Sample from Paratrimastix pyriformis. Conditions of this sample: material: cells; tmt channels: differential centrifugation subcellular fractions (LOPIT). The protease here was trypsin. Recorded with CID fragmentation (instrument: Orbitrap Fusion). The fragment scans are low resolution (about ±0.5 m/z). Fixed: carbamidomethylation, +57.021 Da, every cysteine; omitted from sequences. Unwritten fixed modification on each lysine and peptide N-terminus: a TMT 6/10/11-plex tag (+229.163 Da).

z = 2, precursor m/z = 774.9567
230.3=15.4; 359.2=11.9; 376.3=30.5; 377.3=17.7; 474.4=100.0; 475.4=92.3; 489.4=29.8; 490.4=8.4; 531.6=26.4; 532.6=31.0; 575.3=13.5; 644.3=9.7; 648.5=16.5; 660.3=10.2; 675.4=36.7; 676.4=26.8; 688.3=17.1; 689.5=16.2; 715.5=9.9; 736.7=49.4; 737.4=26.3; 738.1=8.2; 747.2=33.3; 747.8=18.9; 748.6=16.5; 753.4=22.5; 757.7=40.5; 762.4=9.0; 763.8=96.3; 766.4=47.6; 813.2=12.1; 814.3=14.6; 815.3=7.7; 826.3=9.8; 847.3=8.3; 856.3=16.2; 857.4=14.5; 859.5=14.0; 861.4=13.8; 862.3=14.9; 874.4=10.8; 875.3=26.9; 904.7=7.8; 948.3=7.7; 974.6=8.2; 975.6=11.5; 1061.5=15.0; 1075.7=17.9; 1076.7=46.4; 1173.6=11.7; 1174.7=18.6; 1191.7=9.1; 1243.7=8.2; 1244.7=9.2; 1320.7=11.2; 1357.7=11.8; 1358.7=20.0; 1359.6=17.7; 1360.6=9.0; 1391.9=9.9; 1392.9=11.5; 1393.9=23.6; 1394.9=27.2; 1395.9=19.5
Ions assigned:
376.3: y1 +K
489.4: y2 +L
675.4: y3 +W
861.4: y5 +SV
974.6: y6 +L
1075.7: y7 +T
359.2: b1 +E
575.3: b3 +DT
688.3: b4 +L
874.4: b6 +SV
1173.6: b8 +WL
660.3: a4
490.4: y2 isotope
Sequences that fit:
- EDTLSVWLK [very strong]
PTMs: only the fixed ones
Mass error: +1.5 ppm
Intensity explained: 16%
Backbone bonds with an ion: 7 of 8
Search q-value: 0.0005
Source protein: Eukaryotic translation initiation factor 4E type (PAPYR_12485, A0ABQ8U1T4)
Protein positions: 126-134
Neutral mass: 1547.899 Da
Order not fixed by the main ion series: S5-V6